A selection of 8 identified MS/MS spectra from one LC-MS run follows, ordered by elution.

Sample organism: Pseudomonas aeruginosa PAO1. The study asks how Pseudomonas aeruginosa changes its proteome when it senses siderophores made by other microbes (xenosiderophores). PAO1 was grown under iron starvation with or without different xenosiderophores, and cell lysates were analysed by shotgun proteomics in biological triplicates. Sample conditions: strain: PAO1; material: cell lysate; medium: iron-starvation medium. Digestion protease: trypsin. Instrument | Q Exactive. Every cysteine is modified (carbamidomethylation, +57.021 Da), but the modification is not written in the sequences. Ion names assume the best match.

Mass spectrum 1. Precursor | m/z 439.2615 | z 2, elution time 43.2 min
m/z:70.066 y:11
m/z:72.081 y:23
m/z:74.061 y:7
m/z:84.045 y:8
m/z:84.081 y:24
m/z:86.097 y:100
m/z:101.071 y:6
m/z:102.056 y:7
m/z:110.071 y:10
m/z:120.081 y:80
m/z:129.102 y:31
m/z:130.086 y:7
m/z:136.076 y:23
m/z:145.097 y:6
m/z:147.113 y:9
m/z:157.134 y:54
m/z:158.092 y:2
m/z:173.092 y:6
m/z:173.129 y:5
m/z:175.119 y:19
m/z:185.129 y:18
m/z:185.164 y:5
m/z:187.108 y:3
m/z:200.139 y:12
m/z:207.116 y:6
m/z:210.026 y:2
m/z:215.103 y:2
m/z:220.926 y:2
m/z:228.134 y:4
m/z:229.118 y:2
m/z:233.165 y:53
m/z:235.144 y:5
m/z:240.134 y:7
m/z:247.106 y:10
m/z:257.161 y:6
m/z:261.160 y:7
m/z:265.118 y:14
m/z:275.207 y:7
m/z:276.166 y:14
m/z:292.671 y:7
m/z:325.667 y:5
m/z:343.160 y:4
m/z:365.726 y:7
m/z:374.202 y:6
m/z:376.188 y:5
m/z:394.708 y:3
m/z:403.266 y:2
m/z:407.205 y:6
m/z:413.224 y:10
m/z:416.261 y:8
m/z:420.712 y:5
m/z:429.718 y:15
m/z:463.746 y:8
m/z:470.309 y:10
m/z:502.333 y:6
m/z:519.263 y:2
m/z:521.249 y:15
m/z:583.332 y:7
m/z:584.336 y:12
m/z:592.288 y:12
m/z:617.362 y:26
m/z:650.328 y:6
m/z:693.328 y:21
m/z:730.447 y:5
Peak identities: 72.081 is immonium V | 84.045 is immonium Q-NH3 | 84.081 is immonium K-NH3 | 86.097 is immonium L/I | 101.071 is immonium Q | 120.081 is immonium F | 129.102 is y1-H2O | 130.086 is y1-NH3 | 147.113 is y1 | 187.108 is int(DV-CO) | 200.139 is int(VQ-CO) | 215.103 is int(DV) | 228.134 is int(VQ) | 229.118 is int(LD) | 233.165 is a2 | 257.161 is int(QK) | 261.160 is b2 | 275.207 is y2 | 343.160 is int(DVQ) | 365.726 is y6++ | 376.188 is b3 | 403.266 is y3 | 502.333 is y4 | 617.362 is y5 | 730.447 is y6
Best hit: FLDVQKK
Est. probability: 99%
Other contenders: n/a
Precursor mass error: +1.8 ppm
Organism: Pseudomonas aeruginosa
Order not shown by the fragments: none

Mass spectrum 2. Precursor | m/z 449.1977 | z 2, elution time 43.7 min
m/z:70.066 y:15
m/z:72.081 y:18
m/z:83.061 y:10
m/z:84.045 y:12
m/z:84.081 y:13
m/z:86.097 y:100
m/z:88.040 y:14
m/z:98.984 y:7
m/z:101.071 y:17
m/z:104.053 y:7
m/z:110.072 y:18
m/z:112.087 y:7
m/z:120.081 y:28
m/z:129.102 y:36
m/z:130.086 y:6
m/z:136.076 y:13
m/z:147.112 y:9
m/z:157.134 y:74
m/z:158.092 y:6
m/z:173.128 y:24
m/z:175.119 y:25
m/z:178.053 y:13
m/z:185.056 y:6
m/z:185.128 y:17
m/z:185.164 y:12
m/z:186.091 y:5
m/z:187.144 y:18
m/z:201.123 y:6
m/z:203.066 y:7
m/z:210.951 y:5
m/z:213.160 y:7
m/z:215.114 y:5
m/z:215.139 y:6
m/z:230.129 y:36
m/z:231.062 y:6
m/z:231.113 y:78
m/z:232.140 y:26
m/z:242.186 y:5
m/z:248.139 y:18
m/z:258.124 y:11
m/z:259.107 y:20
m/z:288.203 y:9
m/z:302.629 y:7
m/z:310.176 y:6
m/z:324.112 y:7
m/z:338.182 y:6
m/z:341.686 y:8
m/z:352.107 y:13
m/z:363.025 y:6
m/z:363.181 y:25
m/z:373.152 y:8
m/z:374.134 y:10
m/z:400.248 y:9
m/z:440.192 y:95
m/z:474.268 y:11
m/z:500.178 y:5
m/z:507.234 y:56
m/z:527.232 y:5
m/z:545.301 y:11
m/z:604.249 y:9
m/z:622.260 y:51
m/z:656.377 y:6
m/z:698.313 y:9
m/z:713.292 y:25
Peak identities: 84.045 is immonium Q-NH3 | 88.040 is immonium D | 101.071 is a1 | 104.053 is immonium M | 112.087 is immonium R-NH3 | 120.081 is immonium F | 158.092 is y1-NH3 | 175.119 is y1 | 215.114 is y2-NH3 | 232.140 is y2 | 248.139 is a2 | 258.124 is b2-H2O | 259.107 is b2-NH3 | 302.629 is y6-H2O++ | 363.181 is y3 | 373.152 is b3-H2O | 374.134 is b3-NH3 | 440.192 is p-H2O++ | 507.234 is y5 | 604.249 is y6-H2O | 622.260 is y6
Best hit: QFDGSMGR
Est. probability: 99%
Other contenders: n/a
Precursor mass error: -0.2 ppm
Organism: Pseudomonas aeruginosa
Order not shown by the fragments: Q1-F2, G4-S5

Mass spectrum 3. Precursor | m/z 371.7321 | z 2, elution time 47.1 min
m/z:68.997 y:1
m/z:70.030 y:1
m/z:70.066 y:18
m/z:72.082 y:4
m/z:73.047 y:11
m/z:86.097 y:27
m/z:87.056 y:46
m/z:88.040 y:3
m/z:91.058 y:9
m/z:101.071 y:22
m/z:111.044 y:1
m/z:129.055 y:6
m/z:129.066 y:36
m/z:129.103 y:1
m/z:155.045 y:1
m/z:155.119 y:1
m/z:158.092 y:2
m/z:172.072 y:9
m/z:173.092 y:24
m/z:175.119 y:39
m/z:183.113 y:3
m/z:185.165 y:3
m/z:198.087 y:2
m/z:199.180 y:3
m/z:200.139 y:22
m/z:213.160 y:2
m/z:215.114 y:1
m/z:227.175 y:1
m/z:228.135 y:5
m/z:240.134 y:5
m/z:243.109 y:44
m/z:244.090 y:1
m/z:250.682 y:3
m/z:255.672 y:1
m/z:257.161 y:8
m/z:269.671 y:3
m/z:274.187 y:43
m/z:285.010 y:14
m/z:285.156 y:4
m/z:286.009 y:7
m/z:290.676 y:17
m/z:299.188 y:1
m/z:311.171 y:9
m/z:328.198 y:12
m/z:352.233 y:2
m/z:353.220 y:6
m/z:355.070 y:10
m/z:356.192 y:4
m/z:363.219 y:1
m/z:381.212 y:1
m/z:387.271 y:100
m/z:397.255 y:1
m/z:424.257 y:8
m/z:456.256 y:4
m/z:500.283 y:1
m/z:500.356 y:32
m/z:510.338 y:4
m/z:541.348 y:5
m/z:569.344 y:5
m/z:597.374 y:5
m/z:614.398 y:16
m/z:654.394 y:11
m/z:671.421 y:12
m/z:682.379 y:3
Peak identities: 72.082 is immonium V | 86.097 is immonium L/I | 87.056 is immonium N | 101.071 is a2 | 129.066 is b2 | 158.092 is y1-NH3 | 172.072 is int(GN) | 175.119 is y1 | 185.165 is int(LV-CO) | 199.180 is int(IL-CO) | 200.139 is int(NI-CO) | 213.160 is int(LV) | 215.114 is a3 | 227.175 is int(IL) | 228.135 is int(NI) | 243.109 is b3 | 250.682 is y4++ | 257.161 is y2-NH3 | 274.187 is y2 | 285.156 is int(GNI) | 299.188 is y5-NH3++ | 328.198 is a4 | 356.192 is b4 | 363.219 is p-NH3++ | 387.271 is y3 | 500.356 is y4 | 597.374 is y5-NH3 | 614.398 is y5 | 654.394 is y6-NH3 | 671.421 is y6
Best hit: AGNILVR
Est. probability: 99%
Other contenders: n/a
Precursor mass error: -0.1 ppm
Organism: Pseudomonas aeruginosa
Order not shown by the fragments: none

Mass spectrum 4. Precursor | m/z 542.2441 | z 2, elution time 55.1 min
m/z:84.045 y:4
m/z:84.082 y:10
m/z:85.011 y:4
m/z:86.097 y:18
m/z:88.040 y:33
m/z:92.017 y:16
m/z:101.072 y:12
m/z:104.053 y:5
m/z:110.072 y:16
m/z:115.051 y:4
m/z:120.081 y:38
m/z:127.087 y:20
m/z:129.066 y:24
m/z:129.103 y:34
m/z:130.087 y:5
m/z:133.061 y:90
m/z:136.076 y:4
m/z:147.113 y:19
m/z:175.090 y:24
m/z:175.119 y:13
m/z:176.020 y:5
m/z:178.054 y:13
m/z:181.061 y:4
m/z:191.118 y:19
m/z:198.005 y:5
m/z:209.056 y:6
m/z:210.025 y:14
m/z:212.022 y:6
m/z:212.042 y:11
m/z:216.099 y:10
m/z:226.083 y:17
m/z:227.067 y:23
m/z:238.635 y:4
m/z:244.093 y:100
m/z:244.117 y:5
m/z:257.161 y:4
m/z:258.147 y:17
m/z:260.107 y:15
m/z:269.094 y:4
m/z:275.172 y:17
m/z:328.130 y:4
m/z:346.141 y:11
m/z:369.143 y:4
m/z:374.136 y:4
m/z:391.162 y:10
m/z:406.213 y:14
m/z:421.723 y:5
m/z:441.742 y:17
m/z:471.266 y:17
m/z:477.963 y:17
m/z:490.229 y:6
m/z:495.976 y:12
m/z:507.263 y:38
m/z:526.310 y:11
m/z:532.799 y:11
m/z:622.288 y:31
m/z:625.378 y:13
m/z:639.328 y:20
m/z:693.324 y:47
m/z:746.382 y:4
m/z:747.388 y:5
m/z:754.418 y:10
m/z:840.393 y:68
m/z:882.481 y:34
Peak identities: 84.045 is immonium Q-NH3 | 84.082 is immonium K-NH3 | 88.040 is a1 | 101.072 is immonium Q | 104.053 is immonium M | 120.081 is immonium F | 129.103 is y1-H2O | 130.087 is y1-NH3 | 147.113 is y1 | 216.099 is a2 | 226.083 is b2-H2O | 227.067 is b2-NH3 | 244.093 is b2 | 257.161 is y2-H2O | 258.147 is y2-NH3 | 275.172 is y2 | 374.136 is b3-NH3 | 391.162 is b3 | 406.213 is y3 | 490.229 is y4-NH3 | 507.263 is y4 | 622.288 is y5 | 693.324 is y6 | 840.393 is y7
Best hit: DQFADTMQK
Est. probability: 99%
Other contenders: n/a
Precursor mass error: +3.1 ppm
Organism: Pseudomonas aeruginosa
Order not shown by the fragments: D1-Q2
Probable second peptide in the scan: AMGAEVHITR [z=2] - 175.119 is y1 | 260.107 is b3 | 526.310 is y4 | 625.378 is y5 | 754.418 is y6 | 882.481 is y8

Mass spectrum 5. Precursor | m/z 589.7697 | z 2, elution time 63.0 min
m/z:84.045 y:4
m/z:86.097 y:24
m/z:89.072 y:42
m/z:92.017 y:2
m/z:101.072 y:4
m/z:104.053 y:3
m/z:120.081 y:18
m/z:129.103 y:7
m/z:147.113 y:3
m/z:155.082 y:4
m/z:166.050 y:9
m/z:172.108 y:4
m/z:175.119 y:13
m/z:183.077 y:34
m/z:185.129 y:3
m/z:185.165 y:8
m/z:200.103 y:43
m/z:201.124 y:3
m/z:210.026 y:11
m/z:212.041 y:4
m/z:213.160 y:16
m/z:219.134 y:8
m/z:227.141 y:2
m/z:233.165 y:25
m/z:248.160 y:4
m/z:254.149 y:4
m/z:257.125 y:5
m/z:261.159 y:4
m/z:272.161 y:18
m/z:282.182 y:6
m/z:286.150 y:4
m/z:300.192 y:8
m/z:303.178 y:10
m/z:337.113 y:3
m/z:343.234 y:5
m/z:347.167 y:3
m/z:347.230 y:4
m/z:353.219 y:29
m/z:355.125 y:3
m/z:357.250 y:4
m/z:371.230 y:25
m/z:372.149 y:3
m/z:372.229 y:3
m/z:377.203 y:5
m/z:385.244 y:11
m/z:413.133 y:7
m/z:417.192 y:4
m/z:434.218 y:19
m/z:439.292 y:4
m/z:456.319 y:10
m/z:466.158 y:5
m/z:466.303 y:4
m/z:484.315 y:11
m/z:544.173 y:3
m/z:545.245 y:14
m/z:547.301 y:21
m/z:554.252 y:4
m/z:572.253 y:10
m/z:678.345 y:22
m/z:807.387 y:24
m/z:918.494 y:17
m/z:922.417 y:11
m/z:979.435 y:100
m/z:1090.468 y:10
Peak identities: 84.045 is immonium E-H2O | 86.097 is immonium L/I | 101.072 is immonium Q | 104.053 is immonium M | 172.108 is a2 | 175.119 is y1 | 183.077 is b2-NH3 | 200.103 is b2 | 257.125 is b3 | 286.150 is y2-NH3 | 303.178 is y2 | 355.125 is b4-NH3 | 372.149 is b4 | 417.192 is y3-NH3 | 434.218 is y3 | 545.245 is y9-H2O++ | 547.301 is y4 | 554.252 is y9++ | 678.345 is y5 | 807.387 is y6 | 922.417 is y7 | 979.435 is y8 | 1090.468 is y9-NH3
Best hit: AQGDEMLMQR
Est. probability: 99%
Other contenders: n/a
Precursor mass error: +2.4 ppm
Organism: Pseudomonas aeruginosa
Order not shown by the fragments: none

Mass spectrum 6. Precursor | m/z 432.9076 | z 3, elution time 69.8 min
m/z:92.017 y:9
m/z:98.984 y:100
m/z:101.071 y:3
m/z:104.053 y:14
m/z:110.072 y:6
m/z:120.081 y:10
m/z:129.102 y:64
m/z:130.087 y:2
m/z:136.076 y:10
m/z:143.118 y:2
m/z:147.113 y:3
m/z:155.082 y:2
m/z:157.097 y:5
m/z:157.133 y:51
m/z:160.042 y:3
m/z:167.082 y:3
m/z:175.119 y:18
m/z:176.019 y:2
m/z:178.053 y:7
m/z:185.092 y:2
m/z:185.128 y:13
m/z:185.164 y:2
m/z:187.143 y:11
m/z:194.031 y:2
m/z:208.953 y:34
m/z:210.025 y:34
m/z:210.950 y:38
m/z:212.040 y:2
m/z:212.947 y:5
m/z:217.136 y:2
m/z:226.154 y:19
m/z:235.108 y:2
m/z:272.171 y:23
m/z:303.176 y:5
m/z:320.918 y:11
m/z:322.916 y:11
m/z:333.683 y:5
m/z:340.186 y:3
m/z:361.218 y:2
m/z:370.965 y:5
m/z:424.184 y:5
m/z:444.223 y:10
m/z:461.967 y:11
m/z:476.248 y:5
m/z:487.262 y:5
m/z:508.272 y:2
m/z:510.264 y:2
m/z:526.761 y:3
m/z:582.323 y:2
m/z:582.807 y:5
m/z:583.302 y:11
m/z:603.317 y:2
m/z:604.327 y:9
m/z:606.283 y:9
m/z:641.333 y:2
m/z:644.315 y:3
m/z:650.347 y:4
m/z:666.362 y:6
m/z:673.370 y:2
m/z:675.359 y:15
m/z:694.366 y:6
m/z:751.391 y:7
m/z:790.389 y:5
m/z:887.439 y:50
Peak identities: 101.071 is immonium Q | 104.053 is immonium M | 157.133 is a2 | 175.119 is y1 | 185.128 is b2 | 303.176 is y2 | 444.223 is y8++ | 508.272 is y9++ | 604.327 is y5 | 675.359 is y6 | 790.389 is y7 | 887.439 is y8
Best hit: ALPKPDAGLMQR
Est. probability: 99%
Other contenders: n/a
Precursor mass error: -0.8 ppm
Organism: Pseudomonas aeruginosa
Order not shown by the fragments: A1-L2, G8-M10

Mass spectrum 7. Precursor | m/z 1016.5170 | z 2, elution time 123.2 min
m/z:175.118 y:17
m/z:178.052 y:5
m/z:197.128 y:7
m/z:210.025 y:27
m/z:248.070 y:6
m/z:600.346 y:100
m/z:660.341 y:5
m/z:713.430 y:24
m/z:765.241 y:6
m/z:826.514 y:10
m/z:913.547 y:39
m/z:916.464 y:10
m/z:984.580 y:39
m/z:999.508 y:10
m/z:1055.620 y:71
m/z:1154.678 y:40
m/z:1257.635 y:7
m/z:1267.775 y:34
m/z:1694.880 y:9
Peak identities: 175.118 is y1 | 197.128 is int(PV) | 248.070 is b2 | 600.346 is y5 | 713.430 is y6 | 826.514 is y7 | 913.547 is y8 | 984.580 is y9 | 1055.620 is y10 | 1154.678 is y11 | 1267.775 is y12
Best hit: SCEDSWLVAASLIPVTQR
Est. probability: 99%
Other contenders: n/a
Precursor mass error: +4.9 ppm
Organism: Pseudomonas aeruginosa
Order not shown by the fragments: S1-C2, E3-W6, P14-Q17

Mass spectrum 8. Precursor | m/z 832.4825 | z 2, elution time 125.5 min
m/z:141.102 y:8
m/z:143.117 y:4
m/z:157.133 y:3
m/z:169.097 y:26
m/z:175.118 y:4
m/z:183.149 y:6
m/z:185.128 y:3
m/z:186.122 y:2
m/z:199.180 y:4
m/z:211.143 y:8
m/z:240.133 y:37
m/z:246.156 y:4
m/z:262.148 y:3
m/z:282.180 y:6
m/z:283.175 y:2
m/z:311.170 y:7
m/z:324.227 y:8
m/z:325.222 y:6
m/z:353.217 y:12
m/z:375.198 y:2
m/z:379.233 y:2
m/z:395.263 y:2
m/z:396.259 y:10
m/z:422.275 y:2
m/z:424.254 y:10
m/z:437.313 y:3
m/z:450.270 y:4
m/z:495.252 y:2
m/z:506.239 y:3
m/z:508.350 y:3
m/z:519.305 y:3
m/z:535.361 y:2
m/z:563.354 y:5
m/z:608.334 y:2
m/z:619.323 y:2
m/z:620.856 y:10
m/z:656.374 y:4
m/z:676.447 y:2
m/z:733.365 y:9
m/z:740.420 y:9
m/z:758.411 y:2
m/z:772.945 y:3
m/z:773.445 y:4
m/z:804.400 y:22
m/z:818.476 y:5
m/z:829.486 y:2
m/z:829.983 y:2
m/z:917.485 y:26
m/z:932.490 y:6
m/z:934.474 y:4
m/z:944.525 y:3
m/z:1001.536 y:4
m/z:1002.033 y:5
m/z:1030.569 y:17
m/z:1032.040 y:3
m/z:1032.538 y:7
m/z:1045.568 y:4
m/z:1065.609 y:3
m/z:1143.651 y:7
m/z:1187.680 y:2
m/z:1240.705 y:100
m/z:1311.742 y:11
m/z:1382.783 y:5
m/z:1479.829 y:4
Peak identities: 141.102 is int(AP-CO) | 157.133 is a2 | 169.097 is int(AP) | 175.118 is y1 | 183.149 is int(PL-CO) | 185.128 is b2 | 211.143 is int(PL) | 240.133 is int(APA) | 246.156 is y2 | 282.180 is b3 | 311.170 is int(APAA) | 324.227 is int(PLL) | 325.222 is a4 | 353.217 is b4 | 375.198 is y3 | 395.263 is int(APLL) | 396.259 is a5 | 424.254 is b5 | 437.313 is int(PLLL) | 450.270 is int(PAAPL) | 506.239 is y4 | 508.350 is int(PLLLA) | 563.354 is int(PAAPLL) | 619.323 is y5 | 620.856 is y11++ | 656.374 is y12++ | 733.365 is y6 | 740.420 is y14++ | 804.400 is y7 | 917.485 is y8 | 1030.569 is y9 | 1143.651 is y10 | 1240.705 is y11 | 1311.742 is y12 | 1382.783 is y13 | 1479.829 is y14
Best hit: LAPAAPLLLANLMEAR
Est. probability: 99%
Other contenders: n/a
Precursor mass error: +0.8 ppm
Organism: Pseudomonas aeruginosa
Order not shown by the fragments: L1-A2